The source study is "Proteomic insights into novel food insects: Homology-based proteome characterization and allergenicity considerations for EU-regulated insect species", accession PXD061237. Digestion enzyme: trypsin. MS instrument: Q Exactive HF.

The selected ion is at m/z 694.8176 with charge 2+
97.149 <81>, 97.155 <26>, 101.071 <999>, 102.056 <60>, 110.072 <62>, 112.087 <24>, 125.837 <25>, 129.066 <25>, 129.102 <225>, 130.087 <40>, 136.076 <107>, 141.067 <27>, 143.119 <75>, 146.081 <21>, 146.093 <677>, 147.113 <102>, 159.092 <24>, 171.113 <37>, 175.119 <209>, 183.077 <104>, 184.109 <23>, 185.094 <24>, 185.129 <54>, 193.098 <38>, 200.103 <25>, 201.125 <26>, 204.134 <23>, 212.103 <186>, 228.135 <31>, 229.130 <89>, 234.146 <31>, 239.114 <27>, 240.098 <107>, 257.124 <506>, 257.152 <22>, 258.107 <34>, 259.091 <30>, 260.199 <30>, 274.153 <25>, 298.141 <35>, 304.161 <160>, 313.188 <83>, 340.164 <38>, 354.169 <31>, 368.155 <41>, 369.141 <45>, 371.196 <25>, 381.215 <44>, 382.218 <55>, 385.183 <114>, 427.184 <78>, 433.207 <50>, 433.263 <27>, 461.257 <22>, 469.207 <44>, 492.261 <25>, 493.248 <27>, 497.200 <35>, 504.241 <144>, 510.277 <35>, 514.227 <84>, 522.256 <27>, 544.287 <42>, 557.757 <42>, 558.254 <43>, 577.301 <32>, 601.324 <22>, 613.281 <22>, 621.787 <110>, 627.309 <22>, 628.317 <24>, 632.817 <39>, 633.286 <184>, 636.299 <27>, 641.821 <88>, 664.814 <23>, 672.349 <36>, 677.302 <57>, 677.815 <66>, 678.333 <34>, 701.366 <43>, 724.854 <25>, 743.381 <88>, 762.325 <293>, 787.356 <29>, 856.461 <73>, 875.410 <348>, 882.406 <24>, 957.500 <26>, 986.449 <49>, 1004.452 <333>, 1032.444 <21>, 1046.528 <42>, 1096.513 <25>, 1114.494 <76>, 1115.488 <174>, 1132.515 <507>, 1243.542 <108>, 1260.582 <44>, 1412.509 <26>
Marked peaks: 175.119 = y1; 304.161 = y2; 433.207 = y3; 504.241 = y4; 633.286 = y5; 762.325 = y6; 875.410 = y7; 1004.452 = y8; 1132.515 = y9; 1260.582 = y10; 129.066 = b1; 257.124 = b2; 385.183 = b3; 514.227 = b4; 627.309 = b5; 986.449 = y8-H2O; 1114.494 = y9-H2O; 1115.488 = y9-NH3; 557.757 = y9-H2O++; 1243.542 = y10-NH3; 621.787 = y10-H2O++; 239.114 = b2-H2O; 240.098 = b2-NH3; 368.155 = b3-NH3; 497.200 = b4-NH3; 101.071 = a1; 229.130 = a2; 258.107 = internal QE; 259.091 = internal EE; 102.056 = Imm-E; 112.087 = Imm-R-NH3; 558.254 = y9-H2O++ isotope
Proposed sequence: (cam)-AQQELEEAEER (confidence 65%)